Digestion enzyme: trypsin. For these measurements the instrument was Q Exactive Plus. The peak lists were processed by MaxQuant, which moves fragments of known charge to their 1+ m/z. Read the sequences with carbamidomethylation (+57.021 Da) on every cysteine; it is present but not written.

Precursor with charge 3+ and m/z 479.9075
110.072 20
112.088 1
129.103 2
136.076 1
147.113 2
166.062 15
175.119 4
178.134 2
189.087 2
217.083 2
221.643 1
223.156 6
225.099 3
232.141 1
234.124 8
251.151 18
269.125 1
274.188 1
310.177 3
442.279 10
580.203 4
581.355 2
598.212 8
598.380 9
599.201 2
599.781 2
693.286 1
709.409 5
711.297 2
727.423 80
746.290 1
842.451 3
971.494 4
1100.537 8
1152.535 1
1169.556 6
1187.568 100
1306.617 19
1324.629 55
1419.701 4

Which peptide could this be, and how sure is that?
1) IHSEEDERPIGR (confident, 99%)

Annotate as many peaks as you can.
y1 175.119, y2 232.141, y4 442.279, y4++ 221.643, y5 598.380, y6 727.423, y7 842.451, y8 971.494, y9 1100.537, y10 1187.568, y11 1324.629, b2 251.151, b6 711.297, y5-NH3 581.355, y6-H2O 709.409, y10-H2O 1169.556, y11-H2O 1306.617, b6-H2O 693.286, a2 223.156, internal-SE-CO 189.087, internal-SE 217.083, internal-HS 225.099, imm H 110.072, imm R-NH3 112.088

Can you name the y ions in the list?
y1, y2, y4, y5, y6, y7, y8, y9, y10 and y11.

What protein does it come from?
DNA-directed RNA polymerase subunit alpha (rpoA, A0A094ZRS5), residues 159 to 170.

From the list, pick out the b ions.
b2 and b6.

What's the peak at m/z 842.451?
For m/z 842.451, the assignment is y7: the last 7 residues (DERPIGR), charge 1+.